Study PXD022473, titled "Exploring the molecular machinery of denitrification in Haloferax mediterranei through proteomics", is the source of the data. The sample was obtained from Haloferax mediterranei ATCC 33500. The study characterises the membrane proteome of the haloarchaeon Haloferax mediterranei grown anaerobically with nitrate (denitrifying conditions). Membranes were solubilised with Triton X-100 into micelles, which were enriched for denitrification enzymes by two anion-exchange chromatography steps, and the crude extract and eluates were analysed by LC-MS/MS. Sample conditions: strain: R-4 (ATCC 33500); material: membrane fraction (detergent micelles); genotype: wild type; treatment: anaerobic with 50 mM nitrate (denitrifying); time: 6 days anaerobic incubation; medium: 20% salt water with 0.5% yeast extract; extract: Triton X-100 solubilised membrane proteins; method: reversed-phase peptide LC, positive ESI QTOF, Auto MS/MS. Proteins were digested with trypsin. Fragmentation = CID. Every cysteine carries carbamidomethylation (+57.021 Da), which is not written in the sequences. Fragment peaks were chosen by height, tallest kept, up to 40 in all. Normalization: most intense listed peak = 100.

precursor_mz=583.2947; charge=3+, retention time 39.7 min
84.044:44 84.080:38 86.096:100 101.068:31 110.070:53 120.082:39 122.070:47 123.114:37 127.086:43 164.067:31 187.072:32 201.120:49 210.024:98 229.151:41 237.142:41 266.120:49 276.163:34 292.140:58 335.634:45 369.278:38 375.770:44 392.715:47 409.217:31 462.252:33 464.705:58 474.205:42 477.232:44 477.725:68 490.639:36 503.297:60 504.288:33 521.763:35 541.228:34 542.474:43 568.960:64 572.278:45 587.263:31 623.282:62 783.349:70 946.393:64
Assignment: unassigned
Precursor neutral mass: 1746.862 Da